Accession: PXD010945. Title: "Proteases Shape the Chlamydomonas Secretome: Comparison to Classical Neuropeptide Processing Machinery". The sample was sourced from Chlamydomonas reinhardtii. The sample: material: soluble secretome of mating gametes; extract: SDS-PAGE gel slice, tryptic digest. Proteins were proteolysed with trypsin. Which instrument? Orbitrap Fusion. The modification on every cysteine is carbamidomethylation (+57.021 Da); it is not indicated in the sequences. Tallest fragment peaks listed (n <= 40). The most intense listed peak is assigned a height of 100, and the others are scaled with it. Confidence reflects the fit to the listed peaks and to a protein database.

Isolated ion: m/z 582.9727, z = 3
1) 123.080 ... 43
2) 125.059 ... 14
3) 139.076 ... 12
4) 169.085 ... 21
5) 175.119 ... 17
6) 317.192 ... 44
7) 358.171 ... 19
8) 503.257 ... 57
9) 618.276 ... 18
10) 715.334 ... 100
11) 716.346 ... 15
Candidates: {"IQSLATTFGLPDADAAR": 0.90}
Modifications: none | Error: +0.8 ppm | Bonds covered: 5 of 16 | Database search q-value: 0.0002 | Source protein: SPOC domain-containing protein (CHLRE_03g155850v5, A0A2K3DW05) | Taxon: Chlamydomonas reinhardtii | Precursor neutral mass: 1745.896 Da | Residues the ladder does not order: I1-L10, A13-D14
Marked peaks: 175.119 = y1; 317.192 = y3; 358.171 = y7(2+); 503.257 = y5; 618.276 = y6; 715.334 = y7